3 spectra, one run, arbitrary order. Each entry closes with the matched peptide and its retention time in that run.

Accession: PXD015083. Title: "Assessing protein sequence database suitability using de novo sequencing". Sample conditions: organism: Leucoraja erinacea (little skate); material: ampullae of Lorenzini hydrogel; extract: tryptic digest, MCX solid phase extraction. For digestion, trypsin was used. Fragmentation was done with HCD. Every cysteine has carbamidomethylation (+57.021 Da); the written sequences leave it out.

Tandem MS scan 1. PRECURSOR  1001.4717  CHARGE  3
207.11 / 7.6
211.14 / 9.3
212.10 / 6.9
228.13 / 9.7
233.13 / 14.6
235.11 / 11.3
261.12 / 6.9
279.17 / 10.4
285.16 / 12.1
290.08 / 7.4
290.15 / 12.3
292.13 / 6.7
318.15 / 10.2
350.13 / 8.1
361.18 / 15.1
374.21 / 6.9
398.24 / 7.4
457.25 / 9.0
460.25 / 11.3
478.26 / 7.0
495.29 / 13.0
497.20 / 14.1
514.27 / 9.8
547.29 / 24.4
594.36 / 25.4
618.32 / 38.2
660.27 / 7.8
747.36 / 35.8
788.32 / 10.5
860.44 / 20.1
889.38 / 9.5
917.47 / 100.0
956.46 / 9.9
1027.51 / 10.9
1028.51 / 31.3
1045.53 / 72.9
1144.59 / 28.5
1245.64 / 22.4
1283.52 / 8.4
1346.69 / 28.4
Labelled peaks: y2 = 290.15, y3 = 361.18, y4 = 460.25, y5 = 547.29, y6 = 618.32, y7 = 747.36, y8 = 860.44, y9 = 917.47, y10 = 1045.53, y11 = 1144.59, y12 = 1245.64, y13 = 1346.69, b2 = 235.11, b4 = 497.20, b5 = 660.27, b6 = 788.32, b7 = 889.38, b11 = 1283.52, y10-H2O = 1027.51, y10-NH3 = 1028.51, y10-H2O^2 = 514.27, a2 = 207.11, int. VQ = 228.13, int. PY-CO = 233.13, int. PY = 261.12, int. VQG = 285.16, int. YQ = 292.13, int. YGP = 318.15, int. SFD = 350.13, int. PYL = 374.21, int. VQGL = 398.24
Top hit: FSFDYQTSSYGPYLTTVQGLEASVADR (confidence 0.99)
tR = 94.1 min

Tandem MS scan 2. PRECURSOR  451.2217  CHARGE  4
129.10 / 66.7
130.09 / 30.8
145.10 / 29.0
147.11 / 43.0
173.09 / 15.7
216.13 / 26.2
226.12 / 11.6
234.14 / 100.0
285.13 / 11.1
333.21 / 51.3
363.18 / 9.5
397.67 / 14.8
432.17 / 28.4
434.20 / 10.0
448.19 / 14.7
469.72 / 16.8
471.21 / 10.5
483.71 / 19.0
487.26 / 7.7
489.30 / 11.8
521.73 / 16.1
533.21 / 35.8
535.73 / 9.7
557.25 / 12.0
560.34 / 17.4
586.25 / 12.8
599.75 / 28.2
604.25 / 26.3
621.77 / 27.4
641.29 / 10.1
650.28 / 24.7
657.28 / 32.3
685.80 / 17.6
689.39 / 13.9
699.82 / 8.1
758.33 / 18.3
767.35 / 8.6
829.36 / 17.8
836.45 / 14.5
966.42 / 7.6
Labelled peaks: y1 = 147.11, y2 = 234.14, y3 = 333.21, y5 = 489.30, y6 = 560.34, y7 = 689.39, y8 = 836.45, y9^2 = 487.26, b2 = 173.09, b5 = 604.25, b7 = 829.36, b8 = 966.42, b8^2 = 483.71, b9^2 = 557.25, b10^2 = 621.77, b12^2 = 685.80, y1-H2O = 129.10, y1-NH3 = 130.09, y2-H2O = 216.13, a2 = 145.10, int. PQ = 226.12, int. HF = 285.13, int. PQH = 363.18, int. CRD = 432.17, int. TCRD = 533.21
Top hit: ATCRDPQHFEAGVVSK (confidence 0.99)
tR = 29.7 min

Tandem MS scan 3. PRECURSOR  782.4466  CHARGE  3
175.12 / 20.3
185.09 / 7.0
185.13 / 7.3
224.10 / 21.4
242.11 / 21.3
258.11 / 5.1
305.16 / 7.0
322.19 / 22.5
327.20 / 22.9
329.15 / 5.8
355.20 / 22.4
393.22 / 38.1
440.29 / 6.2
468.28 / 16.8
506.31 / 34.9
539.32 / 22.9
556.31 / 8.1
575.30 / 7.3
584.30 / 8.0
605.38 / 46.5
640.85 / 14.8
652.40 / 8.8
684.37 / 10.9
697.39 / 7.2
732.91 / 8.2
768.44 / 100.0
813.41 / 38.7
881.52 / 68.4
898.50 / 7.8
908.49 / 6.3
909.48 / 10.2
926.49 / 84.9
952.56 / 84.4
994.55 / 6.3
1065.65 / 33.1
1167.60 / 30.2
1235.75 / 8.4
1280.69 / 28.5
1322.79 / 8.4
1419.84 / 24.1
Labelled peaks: y1 = 175.12, y2 = 322.19, y3 = 393.22, y4 = 506.31, y5 = 605.38, y6 = 768.44, y7 = 881.52, y8 = 952.56, y9 = 1065.65, y11 = 1235.75, y12 = 1322.79, y13 = 1419.84, b5 = 556.31, b6 = 684.37, b7 = 813.41, b8 = 926.49, b11 = 1167.60, b11^2 = 584.30, b12 = 1280.69, b12^2 = 640.85, b13^2 = 697.39, b14^2 = 732.91, y2-NH3 = 305.16, b8-H2O = 908.49, b8-NH3 = 909.48, b11-H2O^2 = 575.30, a8 = 898.50, int. PS = 185.09, int. LA = 185.13, int. PSG-H2O = 224.10, int. PSG = 242.11, int. QE = 258.11, int. EAQ = 329.15, int. IPSG = 355.20, int. PSGLL = 468.28, int. PSGLLA = 539.32
Top hit: KLNEAQEIPSGLLALYVLAFR (confidence 0.99)
tR = 92.9 min